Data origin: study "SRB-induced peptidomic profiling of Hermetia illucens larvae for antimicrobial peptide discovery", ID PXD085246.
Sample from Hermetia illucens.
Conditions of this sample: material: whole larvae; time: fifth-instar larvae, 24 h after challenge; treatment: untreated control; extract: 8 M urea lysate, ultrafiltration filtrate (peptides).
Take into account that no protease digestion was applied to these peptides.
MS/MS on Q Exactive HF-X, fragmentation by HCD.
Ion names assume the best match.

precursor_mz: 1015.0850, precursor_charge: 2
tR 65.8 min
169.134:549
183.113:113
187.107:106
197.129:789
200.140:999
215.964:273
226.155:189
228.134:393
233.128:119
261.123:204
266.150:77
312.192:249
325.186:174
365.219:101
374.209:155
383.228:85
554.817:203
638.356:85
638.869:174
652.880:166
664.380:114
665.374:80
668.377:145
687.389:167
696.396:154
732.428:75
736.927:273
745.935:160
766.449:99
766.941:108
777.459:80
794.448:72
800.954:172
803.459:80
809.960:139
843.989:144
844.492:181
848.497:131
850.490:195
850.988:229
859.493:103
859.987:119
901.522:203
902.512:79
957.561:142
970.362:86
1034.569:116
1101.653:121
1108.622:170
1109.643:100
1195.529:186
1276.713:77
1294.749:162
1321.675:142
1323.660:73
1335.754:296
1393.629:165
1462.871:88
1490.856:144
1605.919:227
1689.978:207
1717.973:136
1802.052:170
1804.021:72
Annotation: 312.192 -> y3 +PVP | 1294.749 -> y12 | 1605.919 -> y15 +PVD | 803.459 -> y15(2+) | 1802.052 -> y17 +PV | 901.522 -> y17(2+) | 228.134 -> b2 +NI | 325.186 -> b3 +P | 1101.653 -> b10 | 1335.754 -> b12 +PH | 668.377 -> b12(2+) | 766.449 -> b14(2+) +PV | 809.960 -> b15(2+) +S | 1717.973 -> b16 +V | 859.493 -> b16(2+) | 957.561 -> b18(2+) +PV | 197.129 -> y2-18 | 638.869 -> y12-18(2+) | 696.396 -> y13-18(2+) | 1490.856 -> y14-18 | 745.935 -> y14-18(2+) | 794.448 -> y15-18(2+) | 843.989 -> y16-18(2+) | 844.492 -> y16-17(2+) | 800.954 -> b15-18(2+) | 850.490 -> b16-18(2+) | 850.988 -> b16-17(2+) | 200.140 -> a2 | 1689.978 -> a16 | 187.107 -> int(VS) | 383.228 -> int(PVSV) | 664.380 -> int(PVPVDR) | 859.987 -> b16(2+) 13C
Leading candidate: NIPVPVDRPIPHPVSVPVP, 0.99
Monoisotopic mass: 2028.1520 Da | Intensity explained: 60% | Cleavages seen: 10 of 18 | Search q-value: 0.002 | Protein match: Uncharacterized protein (HERILL_LOCUS8684, A0A7R8URU7) | Location: 164-182 | Species: Hermetia illucens | Residues whose order the peaks leave open: N1-I2, P5-D7, R8-I10, P11-H12, P13-V14, P17-V18